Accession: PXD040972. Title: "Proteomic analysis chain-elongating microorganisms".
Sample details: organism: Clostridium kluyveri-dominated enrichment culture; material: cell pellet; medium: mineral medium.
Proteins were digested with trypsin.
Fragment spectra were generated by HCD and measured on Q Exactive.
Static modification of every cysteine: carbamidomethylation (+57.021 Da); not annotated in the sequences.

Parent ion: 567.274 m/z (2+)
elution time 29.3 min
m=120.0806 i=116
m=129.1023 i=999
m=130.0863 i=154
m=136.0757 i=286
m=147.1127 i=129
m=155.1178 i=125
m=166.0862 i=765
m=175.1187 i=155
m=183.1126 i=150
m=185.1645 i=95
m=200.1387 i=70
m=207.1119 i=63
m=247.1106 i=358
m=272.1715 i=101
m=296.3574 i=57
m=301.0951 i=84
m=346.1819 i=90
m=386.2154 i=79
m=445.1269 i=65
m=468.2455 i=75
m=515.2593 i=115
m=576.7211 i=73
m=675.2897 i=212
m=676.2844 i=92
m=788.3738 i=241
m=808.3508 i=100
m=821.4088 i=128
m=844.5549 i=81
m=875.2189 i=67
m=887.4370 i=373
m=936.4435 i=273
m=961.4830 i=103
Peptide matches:
1. VM[+15.9949]VICENPR (very strong, 99%)
Intensity explained: 32%
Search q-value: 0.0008
Fragment annotation:
- y1, 175.1187
- b2-CH4SO, 183.1126
- b2, 247.1106
- y2, 272.1715
- b3, 346.1819
- y3, 386.2154
- y4, 515.2593
- y5, 675.2897
- y6, 788.3738
- y7, 887.4370